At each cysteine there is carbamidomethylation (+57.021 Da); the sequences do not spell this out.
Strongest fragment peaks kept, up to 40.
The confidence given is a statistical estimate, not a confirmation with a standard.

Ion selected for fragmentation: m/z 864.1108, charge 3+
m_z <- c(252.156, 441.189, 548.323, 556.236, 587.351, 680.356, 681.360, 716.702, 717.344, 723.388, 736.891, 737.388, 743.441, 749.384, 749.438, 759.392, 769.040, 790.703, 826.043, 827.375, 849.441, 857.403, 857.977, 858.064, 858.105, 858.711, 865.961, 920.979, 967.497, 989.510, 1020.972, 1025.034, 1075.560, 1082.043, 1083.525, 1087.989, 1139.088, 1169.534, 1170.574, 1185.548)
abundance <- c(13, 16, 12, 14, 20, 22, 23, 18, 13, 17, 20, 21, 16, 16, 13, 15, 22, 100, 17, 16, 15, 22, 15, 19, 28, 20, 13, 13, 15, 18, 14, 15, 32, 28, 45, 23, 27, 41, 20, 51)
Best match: TGGVLDAHLVMHQLTCNGVLEGIR, probability 0.60
Precursor neutral mass: 2589.311 Da
Peak identities:
587.351,y5
743.441,y7
1082.043,y19^2
736.891,b14^2
858.105,prec-18^3
737.388,b14^2 isotope

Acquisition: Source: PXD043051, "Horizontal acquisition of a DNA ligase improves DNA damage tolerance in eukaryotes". Sample origin: Adineta vaga. Sample conditions: material: whole animal soluble protein extract. enzyme=trypsin. Measured on timsTOF Pro.